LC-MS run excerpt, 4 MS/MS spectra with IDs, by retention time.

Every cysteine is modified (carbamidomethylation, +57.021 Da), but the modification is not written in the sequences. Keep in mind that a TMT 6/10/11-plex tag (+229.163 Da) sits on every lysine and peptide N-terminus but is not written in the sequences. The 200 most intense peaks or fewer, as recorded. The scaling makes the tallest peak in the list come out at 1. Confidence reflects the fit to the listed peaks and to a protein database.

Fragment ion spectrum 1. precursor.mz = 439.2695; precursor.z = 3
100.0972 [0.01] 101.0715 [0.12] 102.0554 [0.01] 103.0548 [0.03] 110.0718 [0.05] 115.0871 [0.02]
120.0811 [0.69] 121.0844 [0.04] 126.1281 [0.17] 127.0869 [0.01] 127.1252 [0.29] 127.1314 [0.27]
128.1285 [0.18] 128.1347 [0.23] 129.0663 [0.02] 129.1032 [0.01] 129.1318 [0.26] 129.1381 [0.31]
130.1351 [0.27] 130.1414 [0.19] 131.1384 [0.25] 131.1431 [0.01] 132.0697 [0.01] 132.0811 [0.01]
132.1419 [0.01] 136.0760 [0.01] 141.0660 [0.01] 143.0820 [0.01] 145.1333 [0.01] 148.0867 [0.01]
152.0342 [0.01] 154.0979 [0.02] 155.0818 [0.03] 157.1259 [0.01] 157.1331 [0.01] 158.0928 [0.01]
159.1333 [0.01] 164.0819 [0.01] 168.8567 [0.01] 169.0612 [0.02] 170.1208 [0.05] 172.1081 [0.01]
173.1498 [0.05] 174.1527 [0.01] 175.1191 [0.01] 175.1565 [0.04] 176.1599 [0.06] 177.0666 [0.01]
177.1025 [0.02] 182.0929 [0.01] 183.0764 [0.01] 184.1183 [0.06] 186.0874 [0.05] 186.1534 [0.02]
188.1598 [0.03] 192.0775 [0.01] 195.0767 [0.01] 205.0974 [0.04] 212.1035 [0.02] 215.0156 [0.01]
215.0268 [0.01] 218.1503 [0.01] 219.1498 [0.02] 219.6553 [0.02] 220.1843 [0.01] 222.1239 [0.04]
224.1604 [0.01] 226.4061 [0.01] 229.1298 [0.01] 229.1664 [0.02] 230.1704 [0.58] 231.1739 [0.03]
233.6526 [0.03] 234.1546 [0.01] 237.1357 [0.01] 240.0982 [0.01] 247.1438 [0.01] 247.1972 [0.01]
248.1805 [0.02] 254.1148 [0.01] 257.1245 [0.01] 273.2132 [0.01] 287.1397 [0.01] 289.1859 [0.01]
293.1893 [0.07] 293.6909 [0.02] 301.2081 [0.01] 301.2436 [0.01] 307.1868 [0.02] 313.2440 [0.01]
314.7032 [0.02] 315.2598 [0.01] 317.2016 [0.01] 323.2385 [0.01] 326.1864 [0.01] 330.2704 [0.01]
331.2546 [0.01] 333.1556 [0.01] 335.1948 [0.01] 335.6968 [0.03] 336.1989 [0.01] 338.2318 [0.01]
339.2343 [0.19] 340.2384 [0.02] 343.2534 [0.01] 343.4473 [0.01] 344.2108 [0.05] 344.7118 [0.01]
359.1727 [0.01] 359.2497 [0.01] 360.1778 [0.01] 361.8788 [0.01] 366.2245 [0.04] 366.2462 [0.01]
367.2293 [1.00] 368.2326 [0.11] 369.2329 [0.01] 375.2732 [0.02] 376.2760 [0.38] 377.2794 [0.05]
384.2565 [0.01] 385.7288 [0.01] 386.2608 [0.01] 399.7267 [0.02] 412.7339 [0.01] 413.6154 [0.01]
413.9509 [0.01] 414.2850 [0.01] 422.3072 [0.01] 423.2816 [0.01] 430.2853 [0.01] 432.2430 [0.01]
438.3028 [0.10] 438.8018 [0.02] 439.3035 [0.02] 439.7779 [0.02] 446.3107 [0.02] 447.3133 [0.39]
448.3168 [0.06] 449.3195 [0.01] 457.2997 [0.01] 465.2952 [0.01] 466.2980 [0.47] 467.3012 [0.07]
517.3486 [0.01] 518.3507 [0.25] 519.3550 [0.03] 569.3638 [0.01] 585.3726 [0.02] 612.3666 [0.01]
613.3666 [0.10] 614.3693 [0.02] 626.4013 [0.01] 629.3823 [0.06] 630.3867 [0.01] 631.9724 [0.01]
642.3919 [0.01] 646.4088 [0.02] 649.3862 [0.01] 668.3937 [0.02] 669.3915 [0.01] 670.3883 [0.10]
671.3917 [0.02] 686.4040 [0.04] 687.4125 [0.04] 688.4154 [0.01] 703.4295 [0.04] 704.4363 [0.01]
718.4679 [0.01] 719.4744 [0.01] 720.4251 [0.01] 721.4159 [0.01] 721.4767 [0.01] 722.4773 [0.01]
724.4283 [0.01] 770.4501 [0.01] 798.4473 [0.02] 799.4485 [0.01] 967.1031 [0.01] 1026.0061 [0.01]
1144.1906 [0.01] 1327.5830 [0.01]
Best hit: HVFGQAAK, probability 99%
PTMs: only the fixed ones; Theoretical neutral mass: 1314.7814 Da; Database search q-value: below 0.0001; Source protein: Coronin-6 (Coro6, Q920M5); Residues: 13-20; Species: Mus musculus
Peaks accounted for: imm(Q) = 101.0715, imm(H) = 110.0718, int. AA-CO = 115.0871, imm(F) = 120.0811, imm(F) isotope = 121.0844, reporter ion = 126.1281, reporter ion = 127.1252, reporter ion = 127.1314, reporter ion = 128.1285, reporter ion = 128.1347, reporter ion = 129.1318, reporter ion = 129.1381, reporter ion = 130.1351, reporter ion = 130.1414, reporter ion = 131.1384, reporter ion = 131.1431, int. AA = 143.0820, int. GQ-CO = 158.0928, int. FG-CO = 177.1025, b1++ = 184.1183, int. GQ = 186.0874, int. FG = 205.0974, int. VF-CO = 219.1498, y2++ = 224.1604, tag ion = 230.1704, tag ion isotope = 231.1739, b2++ = 233.6526, b2++ isotope = 234.1546, int. VF = 247.1438, int. GQA = 257.1245, b3++ = 307.1868, int. FGQ = 333.1556, b4++ = 335.6968, b4++ isotope = 336.1989, a1 = 339.2343, a1 isotope = 340.2384, y1-NH3 = 359.2497, b1 = 367.2293, b1 isotope = 368.2326, b1 2nd isotope = 369.2329, y1 = 376.2760, y1 isotope = 377.2794, b5++ = 399.7267, y2-NH3 = 430.2853, y2 = 447.3133, y2 isotope = 448.3168, y2 2nd isotope = 449.3195, b2 = 466.2980, b2 isotope = 467.3012, y3 = 518.3507, y3 isotope = 519.3550, a3 = 585.3726, b3 = 613.3666, b3 isotope = 614.3693, y4-NH3 = 629.3823, y4-NH3 isotope = 630.3867, a4 = 642.3919, y4 = 646.4088, b4 = 670.3883, b4 isotope = 671.3917, y5-NH3 = 686.4040, y5 = 703.4295, y5 isotope = 704.4363, a5 = 770.4501, b5 = 798.4473, b5 isotope = 799.4485

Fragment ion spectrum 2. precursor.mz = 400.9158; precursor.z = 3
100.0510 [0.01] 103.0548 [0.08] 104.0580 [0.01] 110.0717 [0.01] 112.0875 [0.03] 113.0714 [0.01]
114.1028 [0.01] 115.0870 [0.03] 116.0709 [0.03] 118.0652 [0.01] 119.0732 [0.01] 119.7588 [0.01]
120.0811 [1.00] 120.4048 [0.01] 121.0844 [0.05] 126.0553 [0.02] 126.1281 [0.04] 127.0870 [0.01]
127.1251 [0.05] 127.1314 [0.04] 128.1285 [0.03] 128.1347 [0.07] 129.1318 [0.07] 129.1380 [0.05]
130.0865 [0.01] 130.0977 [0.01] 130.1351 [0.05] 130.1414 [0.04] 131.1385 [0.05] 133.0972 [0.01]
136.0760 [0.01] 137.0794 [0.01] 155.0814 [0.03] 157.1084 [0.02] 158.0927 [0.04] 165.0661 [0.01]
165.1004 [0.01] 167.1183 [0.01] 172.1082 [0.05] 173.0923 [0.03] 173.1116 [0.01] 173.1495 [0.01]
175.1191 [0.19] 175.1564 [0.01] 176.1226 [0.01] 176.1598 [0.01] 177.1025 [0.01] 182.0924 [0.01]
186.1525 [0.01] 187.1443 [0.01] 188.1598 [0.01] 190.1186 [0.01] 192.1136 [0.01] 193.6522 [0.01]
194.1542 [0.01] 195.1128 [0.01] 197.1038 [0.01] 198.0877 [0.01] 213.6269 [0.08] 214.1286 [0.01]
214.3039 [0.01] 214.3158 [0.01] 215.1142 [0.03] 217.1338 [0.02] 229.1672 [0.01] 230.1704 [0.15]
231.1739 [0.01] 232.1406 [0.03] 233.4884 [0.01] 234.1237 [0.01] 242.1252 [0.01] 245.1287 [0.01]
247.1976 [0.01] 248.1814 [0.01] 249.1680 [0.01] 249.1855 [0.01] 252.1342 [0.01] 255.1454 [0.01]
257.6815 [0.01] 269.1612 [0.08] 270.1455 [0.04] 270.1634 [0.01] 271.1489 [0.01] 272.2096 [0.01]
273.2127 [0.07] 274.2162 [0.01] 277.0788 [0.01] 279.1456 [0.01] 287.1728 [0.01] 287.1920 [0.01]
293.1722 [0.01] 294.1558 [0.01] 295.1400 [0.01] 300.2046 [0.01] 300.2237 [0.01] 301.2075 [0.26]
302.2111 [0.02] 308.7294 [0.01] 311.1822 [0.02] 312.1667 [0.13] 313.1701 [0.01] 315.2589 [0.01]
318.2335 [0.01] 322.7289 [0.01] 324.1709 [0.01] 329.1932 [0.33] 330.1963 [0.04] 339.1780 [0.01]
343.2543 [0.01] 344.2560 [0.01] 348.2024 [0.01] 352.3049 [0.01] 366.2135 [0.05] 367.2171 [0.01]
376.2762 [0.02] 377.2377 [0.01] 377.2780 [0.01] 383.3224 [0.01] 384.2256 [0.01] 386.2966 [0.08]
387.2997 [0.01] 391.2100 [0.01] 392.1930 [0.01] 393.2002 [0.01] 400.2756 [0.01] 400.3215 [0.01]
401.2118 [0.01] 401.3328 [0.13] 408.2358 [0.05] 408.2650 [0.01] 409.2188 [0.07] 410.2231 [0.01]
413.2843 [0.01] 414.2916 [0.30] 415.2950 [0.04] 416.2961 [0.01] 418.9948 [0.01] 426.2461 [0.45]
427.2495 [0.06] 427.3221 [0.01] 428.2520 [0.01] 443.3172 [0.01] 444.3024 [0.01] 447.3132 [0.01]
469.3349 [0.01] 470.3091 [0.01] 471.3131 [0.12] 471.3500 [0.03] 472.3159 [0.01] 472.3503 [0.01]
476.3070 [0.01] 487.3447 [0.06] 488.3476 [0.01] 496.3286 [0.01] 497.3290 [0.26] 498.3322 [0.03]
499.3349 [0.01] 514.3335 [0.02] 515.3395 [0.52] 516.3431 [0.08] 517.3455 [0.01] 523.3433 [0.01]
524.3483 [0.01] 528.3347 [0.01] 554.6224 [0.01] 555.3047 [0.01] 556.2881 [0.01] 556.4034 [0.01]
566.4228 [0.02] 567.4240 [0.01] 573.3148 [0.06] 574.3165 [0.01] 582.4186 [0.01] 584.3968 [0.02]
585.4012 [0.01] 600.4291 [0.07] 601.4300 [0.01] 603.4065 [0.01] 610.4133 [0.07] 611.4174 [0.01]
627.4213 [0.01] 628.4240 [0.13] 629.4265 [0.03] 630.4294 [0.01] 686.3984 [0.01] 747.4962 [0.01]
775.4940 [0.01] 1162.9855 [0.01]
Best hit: AITLFPPGR, probability 99%
PTMs: only the fixed ones; Theoretical neutral mass: 1199.7229 Da; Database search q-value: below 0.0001; Source protein: Ryanodine receptor 1 (Ryr1, E9PZQ0); Residues: 1745-1753; Species: Mus musculus
Peaks accounted for: imm(R-NH3) = 112.0875, imm(F) = 120.0811, imm(F) isotope = 121.0844, reporter ion = 126.1281, int. PG-CO = 127.0870, reporter ion = 127.1251, reporter ion = 127.1314, reporter ion = 128.1285, reporter ion = 128.1347, reporter ion = 129.1318, reporter ion = 129.1380, reporter ion = 130.1351, reporter ion = 130.1414, reporter ion = 131.1385, int. PG = 155.0814, y1-H2O = 157.1084, y1-NH3 = 158.0927, y3++ = 165.1004, int. PP-CO = 167.1183, y1 = 175.1191, y1 isotope = 176.1226, int. PP = 195.1128, y4++ = 213.6269, y2-H2O = 214.1286, y2-NH3 = 215.1142, int. FP-CO = 217.1338, tag ion = 230.1704, tag ion isotope = 231.1739, y2 = 232.1406, int. FP = 245.1287, int. PPG = 252.1342, a1 = 273.2127, a1 isotope = 274.2162, b1 = 301.2075, b1 isotope = 302.2111, y3-H2O = 311.1822, y3-NH3 = 312.1667, y3-NH3 isotope = 313.1701, y3 = 329.1932, y3 isotope = 330.1963, a2 = 386.2966, a2 isotope = 387.2997, y4-H2O = 408.2358, y4-NH3 = 409.2188, y4-NH3 isotope = 410.2231, b2 = 414.2916, b2 isotope = 415.2950, b2 2nd isotope = 416.2961, y4 = 426.2461, y4 isotope = 427.2495, y4 2nd isotope = 428.2520, a3 = 487.3447, a3 isotope = 488.3476, b3-H2O = 497.3290, b3-H2O isotope = 498.3322, b3-H2O 2nd isotope = 499.3349, b3 = 515.3395, b3 isotope = 516.3431, b3 2nd isotope = 517.3455, y5-NH3 = 556.2881, y5 = 573.3148, y5 isotope = 574.3165, a4 = 600.4291, a4 isotope = 601.4300, b4-H2O = 610.4133, b4-H2O isotope = 611.4174, b4 = 628.4240, b4 isotope = 629.4265, b4 2nd isotope = 630.4294, y6 = 686.3984, a5 = 747.4962, b5 = 775.4940

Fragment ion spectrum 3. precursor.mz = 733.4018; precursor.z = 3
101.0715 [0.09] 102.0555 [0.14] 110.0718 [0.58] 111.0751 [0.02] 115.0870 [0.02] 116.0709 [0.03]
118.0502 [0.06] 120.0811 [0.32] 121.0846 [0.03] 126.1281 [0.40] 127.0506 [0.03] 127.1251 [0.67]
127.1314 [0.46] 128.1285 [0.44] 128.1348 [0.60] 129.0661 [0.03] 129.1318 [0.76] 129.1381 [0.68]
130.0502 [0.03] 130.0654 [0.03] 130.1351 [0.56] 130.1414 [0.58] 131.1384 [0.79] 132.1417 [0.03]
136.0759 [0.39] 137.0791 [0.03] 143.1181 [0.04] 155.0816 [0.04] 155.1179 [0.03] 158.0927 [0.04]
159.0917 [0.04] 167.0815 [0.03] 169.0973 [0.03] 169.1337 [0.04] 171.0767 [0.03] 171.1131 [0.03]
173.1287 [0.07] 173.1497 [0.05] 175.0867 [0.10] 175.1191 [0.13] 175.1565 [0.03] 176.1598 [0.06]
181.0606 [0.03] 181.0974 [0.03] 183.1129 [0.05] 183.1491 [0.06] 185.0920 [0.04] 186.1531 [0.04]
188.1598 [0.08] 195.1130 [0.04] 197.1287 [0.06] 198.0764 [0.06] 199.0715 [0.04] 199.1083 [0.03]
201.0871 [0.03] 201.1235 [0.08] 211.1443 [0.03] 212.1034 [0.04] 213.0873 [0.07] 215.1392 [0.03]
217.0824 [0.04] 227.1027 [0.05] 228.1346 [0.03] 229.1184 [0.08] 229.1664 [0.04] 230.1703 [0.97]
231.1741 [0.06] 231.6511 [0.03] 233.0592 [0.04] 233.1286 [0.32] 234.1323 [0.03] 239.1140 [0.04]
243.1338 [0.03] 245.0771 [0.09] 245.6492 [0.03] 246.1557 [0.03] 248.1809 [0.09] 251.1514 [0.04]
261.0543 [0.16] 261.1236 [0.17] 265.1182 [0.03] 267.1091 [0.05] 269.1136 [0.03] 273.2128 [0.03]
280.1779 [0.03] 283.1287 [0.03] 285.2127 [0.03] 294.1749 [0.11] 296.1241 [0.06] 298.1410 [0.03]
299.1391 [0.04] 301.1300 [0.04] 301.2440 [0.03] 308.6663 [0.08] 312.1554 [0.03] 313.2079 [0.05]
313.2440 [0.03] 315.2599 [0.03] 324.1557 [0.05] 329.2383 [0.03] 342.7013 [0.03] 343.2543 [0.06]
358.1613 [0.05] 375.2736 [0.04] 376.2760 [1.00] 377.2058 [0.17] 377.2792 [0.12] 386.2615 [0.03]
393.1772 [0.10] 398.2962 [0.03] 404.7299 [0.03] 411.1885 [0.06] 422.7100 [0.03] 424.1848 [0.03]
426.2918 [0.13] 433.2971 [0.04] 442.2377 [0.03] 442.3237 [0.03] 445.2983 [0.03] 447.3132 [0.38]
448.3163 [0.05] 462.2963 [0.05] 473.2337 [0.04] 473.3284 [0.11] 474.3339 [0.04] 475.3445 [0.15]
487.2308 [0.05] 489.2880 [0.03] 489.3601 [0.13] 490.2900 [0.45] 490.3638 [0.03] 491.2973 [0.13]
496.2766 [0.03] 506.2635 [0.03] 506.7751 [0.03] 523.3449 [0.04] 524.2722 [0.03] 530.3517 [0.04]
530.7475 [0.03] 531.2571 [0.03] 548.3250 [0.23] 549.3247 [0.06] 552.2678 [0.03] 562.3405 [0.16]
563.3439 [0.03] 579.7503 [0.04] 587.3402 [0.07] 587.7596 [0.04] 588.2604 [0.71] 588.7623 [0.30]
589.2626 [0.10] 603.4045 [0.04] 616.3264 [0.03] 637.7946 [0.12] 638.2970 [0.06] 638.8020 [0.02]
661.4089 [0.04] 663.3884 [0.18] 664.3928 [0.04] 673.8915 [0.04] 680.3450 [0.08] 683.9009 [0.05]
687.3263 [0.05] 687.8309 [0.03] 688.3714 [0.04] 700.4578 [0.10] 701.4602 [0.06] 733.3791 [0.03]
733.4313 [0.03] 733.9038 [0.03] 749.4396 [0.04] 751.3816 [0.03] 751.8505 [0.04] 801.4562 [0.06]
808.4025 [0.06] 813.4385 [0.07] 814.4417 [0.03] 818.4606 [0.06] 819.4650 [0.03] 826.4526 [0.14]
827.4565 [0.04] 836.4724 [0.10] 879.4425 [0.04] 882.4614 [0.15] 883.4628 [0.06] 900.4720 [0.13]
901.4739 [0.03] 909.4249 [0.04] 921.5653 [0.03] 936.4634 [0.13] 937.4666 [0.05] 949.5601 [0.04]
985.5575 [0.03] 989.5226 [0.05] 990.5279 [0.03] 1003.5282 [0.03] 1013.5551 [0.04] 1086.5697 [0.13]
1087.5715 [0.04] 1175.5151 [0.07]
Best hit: M[Oxidation]LPPESLVPYYTDAK, probability 99%
PTMs: oxidation on M1; Theoretical neutral mass: 2197.1746 Da; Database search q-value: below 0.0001; Source protein: Large ribosomal subunit protein uL15m (Mrpl15, Q9CPR5); Residues: 203-217; Species: Mus musculus
Peaks accounted for: imm(E) = 102.0555, reporter ion = 126.1281, reporter ion = 127.1251, reporter ion = 127.1314, reporter ion = 128.1285, reporter ion = 128.1348, reporter ion = 129.1318, reporter ion = 129.1381, reporter ion = 130.1351, reporter ion = 130.1414, reporter ion = 131.1384, reporter ion isotope = 132.1417, imm(Y) = 136.0759, imm(Y) isotope = 137.0791, tag ion = 230.1703, tag ion isotope = 231.1741, int. PPE = 324.1557, y1 = 376.2760, b1 = 377.2058, y1 isotope = 377.2792, int. PPES = 411.1885, int. PYY = 424.1848, b2-CH4SO = 426.2918, y2 = 447.3132, y2 isotope = 448.3163, a2 = 462.2963, b2 = 490.2900, b2 isotope = 491.2973, b3-CH4SO = 523.3449, int. PPESL = 524.2722, y3 = 562.3405, y3 isotope = 563.3439, b3 = 587.3402, y4 = 663.3884, y4 isotope = 664.3928, b5-CH4SO = 749.4396, b5 = 813.4385, b5 isotope = 814.4417, y5 = 826.4526, y5 isotope = 827.4565, b6-CH4SO = 836.4724, b6-H2O = 882.4614, b6-H2O isotope = 883.4628, b6 = 900.4720, b6 isotope = 901.4739, b7-CH4SO = 949.5601, a7 = 985.5575, y6 = 989.5226, y6 isotope = 990.5279, b7 = 1013.5551, y7 = 1086.5697, y7 isotope = 1087.5715

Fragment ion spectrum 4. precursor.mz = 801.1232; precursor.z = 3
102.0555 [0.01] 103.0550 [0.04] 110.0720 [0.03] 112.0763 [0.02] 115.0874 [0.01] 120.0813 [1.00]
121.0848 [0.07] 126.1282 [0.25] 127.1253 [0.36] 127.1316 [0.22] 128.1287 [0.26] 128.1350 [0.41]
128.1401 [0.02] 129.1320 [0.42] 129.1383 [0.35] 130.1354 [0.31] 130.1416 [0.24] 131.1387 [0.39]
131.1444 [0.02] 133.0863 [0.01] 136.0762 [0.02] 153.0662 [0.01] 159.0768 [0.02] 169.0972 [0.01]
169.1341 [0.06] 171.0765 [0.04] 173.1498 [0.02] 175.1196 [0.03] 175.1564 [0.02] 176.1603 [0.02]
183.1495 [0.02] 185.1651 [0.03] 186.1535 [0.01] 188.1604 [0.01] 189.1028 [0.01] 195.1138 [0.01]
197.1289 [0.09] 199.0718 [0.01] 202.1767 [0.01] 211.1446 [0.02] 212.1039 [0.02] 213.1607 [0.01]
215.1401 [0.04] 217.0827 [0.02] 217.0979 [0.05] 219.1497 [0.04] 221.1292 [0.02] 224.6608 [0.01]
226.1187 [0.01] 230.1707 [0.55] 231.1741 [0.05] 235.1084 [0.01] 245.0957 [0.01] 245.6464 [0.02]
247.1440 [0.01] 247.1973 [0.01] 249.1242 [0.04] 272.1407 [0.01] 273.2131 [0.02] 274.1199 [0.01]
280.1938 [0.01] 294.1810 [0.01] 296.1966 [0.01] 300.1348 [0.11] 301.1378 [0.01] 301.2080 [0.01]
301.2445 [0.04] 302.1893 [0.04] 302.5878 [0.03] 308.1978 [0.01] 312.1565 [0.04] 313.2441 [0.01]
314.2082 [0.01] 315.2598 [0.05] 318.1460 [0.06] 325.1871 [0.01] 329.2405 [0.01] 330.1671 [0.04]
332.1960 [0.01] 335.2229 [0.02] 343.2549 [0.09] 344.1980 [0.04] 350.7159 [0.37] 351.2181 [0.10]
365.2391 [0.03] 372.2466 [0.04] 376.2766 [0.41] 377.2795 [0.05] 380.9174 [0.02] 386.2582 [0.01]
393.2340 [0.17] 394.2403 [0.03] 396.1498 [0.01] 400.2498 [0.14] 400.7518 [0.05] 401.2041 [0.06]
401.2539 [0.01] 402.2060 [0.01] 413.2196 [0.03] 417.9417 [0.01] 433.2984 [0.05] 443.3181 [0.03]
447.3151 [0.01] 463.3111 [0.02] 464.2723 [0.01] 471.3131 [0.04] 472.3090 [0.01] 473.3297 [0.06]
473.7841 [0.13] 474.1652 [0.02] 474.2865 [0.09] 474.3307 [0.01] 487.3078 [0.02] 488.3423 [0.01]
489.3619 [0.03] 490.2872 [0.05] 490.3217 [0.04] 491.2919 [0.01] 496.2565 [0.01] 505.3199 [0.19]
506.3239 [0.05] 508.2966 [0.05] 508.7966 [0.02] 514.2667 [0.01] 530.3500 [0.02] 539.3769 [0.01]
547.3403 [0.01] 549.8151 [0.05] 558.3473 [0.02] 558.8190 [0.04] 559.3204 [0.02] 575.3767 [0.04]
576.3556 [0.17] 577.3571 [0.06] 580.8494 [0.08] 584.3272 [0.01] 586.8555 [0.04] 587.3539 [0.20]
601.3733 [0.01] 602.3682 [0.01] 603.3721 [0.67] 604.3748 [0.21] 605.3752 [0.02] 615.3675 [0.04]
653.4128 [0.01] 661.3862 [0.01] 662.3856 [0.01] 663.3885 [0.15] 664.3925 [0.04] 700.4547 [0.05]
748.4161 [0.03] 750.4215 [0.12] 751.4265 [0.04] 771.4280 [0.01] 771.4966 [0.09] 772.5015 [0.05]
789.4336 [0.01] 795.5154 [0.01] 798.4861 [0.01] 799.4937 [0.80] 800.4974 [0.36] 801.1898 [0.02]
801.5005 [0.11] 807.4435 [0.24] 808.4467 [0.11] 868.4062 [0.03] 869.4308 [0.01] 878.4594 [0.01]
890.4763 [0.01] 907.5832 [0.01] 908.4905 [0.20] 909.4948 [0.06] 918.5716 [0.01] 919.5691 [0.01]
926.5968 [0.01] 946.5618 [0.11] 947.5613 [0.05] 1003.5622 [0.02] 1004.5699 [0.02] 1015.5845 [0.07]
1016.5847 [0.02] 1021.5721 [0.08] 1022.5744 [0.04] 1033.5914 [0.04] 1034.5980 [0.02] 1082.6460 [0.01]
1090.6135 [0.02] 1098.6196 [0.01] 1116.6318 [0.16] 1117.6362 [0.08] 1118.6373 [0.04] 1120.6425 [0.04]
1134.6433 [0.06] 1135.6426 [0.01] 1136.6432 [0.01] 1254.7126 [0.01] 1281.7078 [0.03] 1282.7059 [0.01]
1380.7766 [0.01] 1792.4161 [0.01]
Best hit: YPLPVFSTFVLTGSSAEK, probability 99%
PTMs: only the fixed ones; Theoretical neutral mass: 2400.3346 Da; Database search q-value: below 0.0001; Source protein: DENN domain-containing protein 4C (Dennd4c, A6H8H2); Residues: 249-266; Species: Mus musculus
Peaks accounted for: imm(E) = 102.0555, imm(F) = 120.0813, imm(F) isotope = 121.0848, reporter ion = 126.1282, reporter ion = 127.1253, reporter ion = 127.1316, reporter ion = 128.1287, reporter ion = 128.1350, reporter ion = 128.1401, reporter ion = 129.1320, reporter ion = 129.1383, reporter ion = 130.1354, reporter ion = 130.1416, reporter ion = 131.1387, reporter ion = 131.1444, imm(Y) = 136.0762, int. TG = 159.0768, int. PV-CO = 169.1341, int. PL-CO = 183.1495, int. VL-CO = 185.1651, int. PV = 197.1289, int. PL = 211.1446, int. VL = 213.1607, int. LT = 215.1401, int. FS-H2O = 217.0979, int. VF-CO = 219.1497, int. TF-CO = 221.1292, tag ion = 230.1707, tag ion isotope = 231.1741, int. FS = 235.1084, int. VF = 247.1440, int. TF = 249.1242, int. VLT-H2O = 296.1966, int. PLP = 308.1978, int. VLT = 314.2082, y4++ = 332.1960, int. PVF = 344.1980, a1 = 365.2391, y1 = 376.2766, y1 isotope = 377.2795, b1 = 393.2340, b1 isotope = 394.2403, y2-H2O = 487.3078, b2 = 490.2872, b2 isotope = 491.2919, y2 = 505.3199, y2 isotope = 506.3239, y3-H2O = 558.3473, a3 = 575.3767, y3 = 576.3556, y3 isotope = 577.3571, b3 = 603.3721, b3 isotope = 604.3748, b3 2nd isotope = 605.3752, y4 = 663.3885, y4 isotope = 664.3925, y5 = 750.4215, y5 isotope = 751.4265, a5 = 771.4966, a5 isotope = 772.5015, y6-H2O = 789.4336, b5 = 799.4937, b5 isotope = 800.4974, b5 2nd isotope = 801.5005, y6 = 807.4435, y6 isotope = 808.4467, y7-H2O = 890.4763, y7 = 908.4905, y7 isotope = 909.4948, a6 = 918.5716, a6 isotope = 919.5691, b6 = 946.5618, b6 isotope = 947.5613, y8-H2O = 1003.5622, y8-H2O isotope = 1004.5699, b7-H2O = 1015.5845, b7-H2O isotope = 1016.5847, y8 = 1021.5721, y8 isotope = 1022.5744, b7 = 1033.5914, b7 isotope = 1034.5980, b8-H2O = 1116.6318, b8-H2O isotope = 1117.6362, b8-H2O 2nd isotope = 1118.6373, y9 = 1120.6425, b8 = 1134.6433, b8 isotope = 1135.6426, b8 2nd isotope = 1136.6432, b9 = 1281.7078, b9 isotope = 1282.7059, b10 = 1380.7766

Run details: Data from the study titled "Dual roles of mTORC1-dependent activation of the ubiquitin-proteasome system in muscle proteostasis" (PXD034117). The sample is from Mus musculus. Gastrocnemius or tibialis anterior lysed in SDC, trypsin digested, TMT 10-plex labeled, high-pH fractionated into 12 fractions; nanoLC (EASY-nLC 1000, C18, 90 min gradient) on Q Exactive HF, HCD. Recorded for this sample: material: skeletal muscle. Protein digestion was performed with trypsin. The mass spectrometer used for acquisition was Q Exactive HF.